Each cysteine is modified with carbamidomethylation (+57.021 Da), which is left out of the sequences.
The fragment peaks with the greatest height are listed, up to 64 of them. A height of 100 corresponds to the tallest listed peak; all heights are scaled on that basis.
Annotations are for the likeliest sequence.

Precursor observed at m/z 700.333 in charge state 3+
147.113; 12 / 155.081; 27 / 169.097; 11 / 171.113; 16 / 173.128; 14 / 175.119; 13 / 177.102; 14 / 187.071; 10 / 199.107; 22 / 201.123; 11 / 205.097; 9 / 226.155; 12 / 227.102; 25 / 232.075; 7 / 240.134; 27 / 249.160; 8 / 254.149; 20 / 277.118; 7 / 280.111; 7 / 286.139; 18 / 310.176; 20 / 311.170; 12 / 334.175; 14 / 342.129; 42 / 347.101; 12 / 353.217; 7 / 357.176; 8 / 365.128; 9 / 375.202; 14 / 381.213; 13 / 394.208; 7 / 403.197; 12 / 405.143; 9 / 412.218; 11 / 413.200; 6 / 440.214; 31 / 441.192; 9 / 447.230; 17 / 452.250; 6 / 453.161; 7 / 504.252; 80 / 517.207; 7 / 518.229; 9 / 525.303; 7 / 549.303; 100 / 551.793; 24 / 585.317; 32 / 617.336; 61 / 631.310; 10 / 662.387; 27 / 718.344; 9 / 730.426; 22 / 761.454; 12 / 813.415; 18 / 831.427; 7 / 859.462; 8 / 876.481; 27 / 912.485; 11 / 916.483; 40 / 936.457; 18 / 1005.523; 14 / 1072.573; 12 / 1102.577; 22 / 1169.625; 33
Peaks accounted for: 147.113 y1 +K | 310.176 y2 +Y | 381.213 y3 +A | 452.250 y4 +A | 549.303 y5 +P | 662.387 y6 +L | 761.454 y7 +V | 876.481 y8 +D | 1005.523 y9 +E | 1102.577 y10 +P | 551.793 y10 2+ | 171.113 b2 +AV | 286.139 b3 +D | 357.176 b4 +A | 517.207 b5 +C | 859.462 y8-NH3 | 240.134 internal-PAA | 342.129 internal-PED | 347.101 internal-DAC | 353.217 internal-LPAA | 365.128 internal-CFG | 403.197 internal-PAAY
Assignment: AVDACFGFEPEDVLPAAYK [confident, 99%]
PTMs: only the fixed ones; Explained intensity: 38%; Cleavages seen: 14 of 18; Organism: Methanothermobacter thermautotrophicus; Observed mass: 2097.977 Da; Order not fixed by the main ion series: A1-V2, F6-E9
Probably mixed in: TVAAM(+15.99)DLLVPGVGEIIGGSQR, 3+, precursor 700.38. Ions: 175.119 y1 | 201.123 b2 | 447.230 y4 | 504.252 y5 | 617.336 y6 | 718.344 b7 | 831.427 b8 | 916.483 y9 | 1072.573 y11 | 1169.625 y12

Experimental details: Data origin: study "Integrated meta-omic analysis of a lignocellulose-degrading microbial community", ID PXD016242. Sample details: organism: SEM1b microbial consortium (Ruminiclostridium thermocellum, Coprothermobacter proteolyticus, Methanothermobacter thermautotrophicus and others); material: cells from culture; medium: spruce cellulose medium; time: 18 h. Proteins were proteolysed with trypsin. The instrument in this experiment was Q Exactive; ions were fragmented by HCD.